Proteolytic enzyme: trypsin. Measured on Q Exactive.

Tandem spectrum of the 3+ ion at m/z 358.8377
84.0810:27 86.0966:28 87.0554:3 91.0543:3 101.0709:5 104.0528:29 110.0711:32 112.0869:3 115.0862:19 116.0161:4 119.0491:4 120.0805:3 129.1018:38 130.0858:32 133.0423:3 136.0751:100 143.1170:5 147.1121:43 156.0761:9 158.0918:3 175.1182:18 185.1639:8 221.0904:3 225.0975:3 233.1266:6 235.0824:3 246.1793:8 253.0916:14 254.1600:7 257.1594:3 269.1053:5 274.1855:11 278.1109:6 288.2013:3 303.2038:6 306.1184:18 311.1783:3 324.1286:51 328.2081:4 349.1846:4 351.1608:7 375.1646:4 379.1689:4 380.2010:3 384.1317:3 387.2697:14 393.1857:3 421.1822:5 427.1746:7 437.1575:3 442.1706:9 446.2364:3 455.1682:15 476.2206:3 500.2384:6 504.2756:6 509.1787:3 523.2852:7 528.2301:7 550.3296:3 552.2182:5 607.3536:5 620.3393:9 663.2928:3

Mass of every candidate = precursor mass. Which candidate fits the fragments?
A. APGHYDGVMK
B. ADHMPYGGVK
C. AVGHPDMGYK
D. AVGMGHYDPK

B fits best. b and y ions matched in the spectrum: 1 for A, 8 for B, 1 for C and 1 for D.

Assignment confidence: 99%
Matched peaks: imm(K-NH3) (84.0810), imm(M) (104.0528), imm(H) (110.0711), y1-H2O+ (129.1018), y1-NH3+ (130.0858), imm(Y) (136.0751), y1+ (147.1121), internal-YG (221.0904), internal-DH-CO (225.0975), y2+ (246.1793), internal-DH (253.0916), internal-HM (269.1053), internal-YGG (278.1109), y3+ (303.2038), b3-H2O+ (306.1184), b3+ (324.1286), internal-PYGG (375.1646), internal-DHM (384.1317), a4+ (427.1746), b4-H2O+ (437.1575), b4+ (455.1682), y5+ (523.2852), b5+ (552.2182), y6+ (620.3393)